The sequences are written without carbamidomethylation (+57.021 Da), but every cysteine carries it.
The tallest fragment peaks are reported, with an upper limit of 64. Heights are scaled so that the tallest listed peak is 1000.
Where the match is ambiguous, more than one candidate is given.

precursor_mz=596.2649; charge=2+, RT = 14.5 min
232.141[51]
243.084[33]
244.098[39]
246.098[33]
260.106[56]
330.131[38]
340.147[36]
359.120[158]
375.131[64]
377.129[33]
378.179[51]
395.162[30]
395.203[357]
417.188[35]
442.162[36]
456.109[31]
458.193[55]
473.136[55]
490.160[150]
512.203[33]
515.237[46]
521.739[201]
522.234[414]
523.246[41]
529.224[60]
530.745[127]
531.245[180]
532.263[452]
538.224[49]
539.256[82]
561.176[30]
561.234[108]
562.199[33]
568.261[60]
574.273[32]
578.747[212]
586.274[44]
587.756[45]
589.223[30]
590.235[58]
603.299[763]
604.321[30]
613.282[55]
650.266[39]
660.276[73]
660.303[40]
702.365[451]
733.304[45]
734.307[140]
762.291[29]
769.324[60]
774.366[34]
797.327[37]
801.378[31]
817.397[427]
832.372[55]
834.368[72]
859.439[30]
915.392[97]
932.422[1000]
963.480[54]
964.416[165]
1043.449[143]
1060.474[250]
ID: MQDDVAHYGR (confident)
Error: +1.2 ppm
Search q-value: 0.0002
Neutral mass: 1190.515 Da
Stretches of unproven order: G9-R10
Peak assignments:
232.141: y2
243.084: b2-NH3
260.106: b2
330.131: int(DDV)
359.120: int(QDD)
375.131: b3
378.179: y3-NH3
395.203: y3
458.193: y8-NH3(2+)
473.136: b4-NH3
490.160: b4
515.237: y4-NH3
521.739: y9-H2O(2+)
522.234: y9-NH3(2+)
530.745: y9(2+)
532.263: y4
561.234: a5
586.274: y5-NH3
587.756: precursor-NH3(2+)
589.223: b5
603.299: y5
660.276: b6
702.365: y6
769.324: a7
797.327: b7
817.397: y7
915.392: y8-NH3
932.422: y8
1043.449: y9-NH3
1060.474: y9

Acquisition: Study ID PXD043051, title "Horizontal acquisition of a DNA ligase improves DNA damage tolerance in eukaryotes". The sample is from Adineta vaga. Experimental condition: material: whole animal soluble protein extract. Digestion of the proteins employed trypsin. Data were collected on timsTOF Pro.